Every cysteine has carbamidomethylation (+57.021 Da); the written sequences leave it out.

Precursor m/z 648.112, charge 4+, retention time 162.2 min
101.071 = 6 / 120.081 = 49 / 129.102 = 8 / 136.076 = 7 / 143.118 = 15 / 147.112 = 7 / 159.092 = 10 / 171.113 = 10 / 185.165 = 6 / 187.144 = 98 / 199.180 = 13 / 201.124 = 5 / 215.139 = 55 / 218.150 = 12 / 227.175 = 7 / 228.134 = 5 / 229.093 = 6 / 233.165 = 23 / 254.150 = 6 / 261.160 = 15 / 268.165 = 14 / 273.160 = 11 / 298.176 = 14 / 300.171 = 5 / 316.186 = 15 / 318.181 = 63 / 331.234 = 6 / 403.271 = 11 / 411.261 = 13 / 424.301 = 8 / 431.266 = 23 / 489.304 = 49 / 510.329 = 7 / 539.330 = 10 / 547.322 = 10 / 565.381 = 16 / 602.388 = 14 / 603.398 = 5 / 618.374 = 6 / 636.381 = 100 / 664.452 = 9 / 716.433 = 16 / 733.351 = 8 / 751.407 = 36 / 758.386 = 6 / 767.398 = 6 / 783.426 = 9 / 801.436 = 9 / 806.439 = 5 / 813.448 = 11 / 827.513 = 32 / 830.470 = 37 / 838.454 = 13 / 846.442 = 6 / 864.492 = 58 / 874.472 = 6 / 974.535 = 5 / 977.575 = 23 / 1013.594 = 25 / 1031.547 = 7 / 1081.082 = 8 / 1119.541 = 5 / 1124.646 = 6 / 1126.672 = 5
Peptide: TLTLVDTGIGM(+15.99)TKADLINNLGTIAK
Confidence: toss-up
Not ruled out: TLTIVDTGIGM(+15.99)TKADLINNLGTIAK, toss-up
The sequence fits with Ile and with Leu.
Neutral mass: 2588.419 Da
Identified fragments, taking the likeliest candidate:
- 147.11: y1
- 218.15: y2
- 331.23: y3
- 489.30: y5
- 602.39: y6
- 716.43: y7
- 830.47: y8
- 838.45: y16^2
- 1031.55: y20^2
- 1081.08: y21^2
- 215.14: b2
- 316.19: b3
- 801.44: b8
- 767.40: b15^2
- 129.10: y1-H2O
- 201.12: y2-NH3
- 813.45: y8-NH3
- 298.18: b3-H2O
- 411.26: b4-H2O
- 510.33: b5-H2O
- 783.43: b8-H2O
- 758.39: b15-H2O^2
- 187.14: a2
- 228.13: GIG internal

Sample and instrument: Sample: Homo sapiens. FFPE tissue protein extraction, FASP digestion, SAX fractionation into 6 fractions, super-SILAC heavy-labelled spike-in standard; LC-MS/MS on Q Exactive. Sample conditions: material: prostate tissue, FFPE radical prostatectomy; extract: whole cell protein extract, FASP digest; method: super-SILAC spike-in, SAX fractionation, Q Exactive. Protein digestion was performed with trypsin. How were the ions fragmented? By HCD.